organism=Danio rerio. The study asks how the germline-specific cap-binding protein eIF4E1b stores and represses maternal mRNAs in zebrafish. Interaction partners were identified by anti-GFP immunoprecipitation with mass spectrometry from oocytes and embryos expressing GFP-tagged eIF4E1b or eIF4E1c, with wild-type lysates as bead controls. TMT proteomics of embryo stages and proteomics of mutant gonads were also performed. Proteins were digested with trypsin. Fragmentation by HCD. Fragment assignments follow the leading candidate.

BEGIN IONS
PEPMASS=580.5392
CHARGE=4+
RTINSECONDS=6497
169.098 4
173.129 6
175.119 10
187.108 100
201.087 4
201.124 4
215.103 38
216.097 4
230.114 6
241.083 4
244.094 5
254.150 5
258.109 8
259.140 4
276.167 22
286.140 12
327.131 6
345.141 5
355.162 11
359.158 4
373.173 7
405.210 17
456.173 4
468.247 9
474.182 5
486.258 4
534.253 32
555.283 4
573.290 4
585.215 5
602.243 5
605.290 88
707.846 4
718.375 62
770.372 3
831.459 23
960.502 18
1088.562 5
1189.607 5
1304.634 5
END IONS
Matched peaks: y1 (175.12) | y2 (276.17) | y3 (405.21) | y4 (534.25) | y5 (605.29) | y6 (718.38) | y7 (831.46) | y8 (960.50) | y9 (1088.56) | y10 (1189.61) | y11 (1304.63) | b2 (215.10) | b3 (286.14) | b4 (373.17) | b5 (486.26) | b6 (573.29) | y2-NH3 (259.14) | y12-H2O++ (707.85) | b4-H2O (355.16) | b5-H2O (468.25) | b6-H2O (555.28) | b8-H2O (770.37) | a2 (187.11) | SL-CO internal (173.13) | AE internal (201.09) | SL internal (201.12) | SQ internal (216.10) | TQ internal (230.11) | QD internal (244.09) | QE internal (258.11) | QDT-H2O internal (327.13) | QDT internal (345.14) | TQE internal (359.16) | DTQE internal (474.18)
Shortlist:
* DVASLSSQVQDTQELLAEETR (0.99)
Modified residues: none
Formula: C95H159N27O40
Calculated monoisotopic mass: 2318.1238 Da
Explained intensity: 95%
Backbone bonds with an ion: 16 of 20
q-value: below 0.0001
From protein: Myosin-11a isoform X1 (myh11a, A0A8M9QFE6)
Protein's organism: Danio rerio